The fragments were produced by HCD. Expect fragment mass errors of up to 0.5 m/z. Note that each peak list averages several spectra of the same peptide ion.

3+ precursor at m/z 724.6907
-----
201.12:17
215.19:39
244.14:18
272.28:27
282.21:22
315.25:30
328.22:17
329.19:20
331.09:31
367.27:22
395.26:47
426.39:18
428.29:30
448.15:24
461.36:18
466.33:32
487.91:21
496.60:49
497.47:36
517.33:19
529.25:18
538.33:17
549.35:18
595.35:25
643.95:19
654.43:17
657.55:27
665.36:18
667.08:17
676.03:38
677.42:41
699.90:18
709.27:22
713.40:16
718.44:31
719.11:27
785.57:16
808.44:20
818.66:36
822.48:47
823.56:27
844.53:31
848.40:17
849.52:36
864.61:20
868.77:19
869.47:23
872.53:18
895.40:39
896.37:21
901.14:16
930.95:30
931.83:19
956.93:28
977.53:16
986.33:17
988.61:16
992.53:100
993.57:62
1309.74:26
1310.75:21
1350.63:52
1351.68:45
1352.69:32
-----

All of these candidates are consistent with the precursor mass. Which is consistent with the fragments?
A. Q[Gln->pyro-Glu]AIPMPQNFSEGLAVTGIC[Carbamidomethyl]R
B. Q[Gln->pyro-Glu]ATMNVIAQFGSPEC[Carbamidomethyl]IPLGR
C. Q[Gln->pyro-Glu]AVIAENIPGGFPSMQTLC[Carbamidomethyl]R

C, i.e. Q[Gln->pyro-Glu]AVIAENIPGGFPSMQTLC[Carbamidomethyl]R. Matches among the b and y ions: 3 for A, 3 for B and 15 for C.

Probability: 99%
What each peak is: 549.35 (y4+); 677.42 (y5+); 808.44 (y6+); 895.40 (y7+); 992.53 (y8+); 1350.63 (y12+); 676.03 (y12++); 282.21 (b3+); 395.26 (b4+); 466.33 (b5+); 595.35 (b6+); 709.27 (b7+); 822.48 (b8+); 517.33 (b11++); 367.27 (a4+); 719.11 (prec-H2O+++); 823.56 (b8+ M+1); 896.37 (y7+ M+1); 993.57 (y8+ M+1); 1351.68 (y12+ M+1)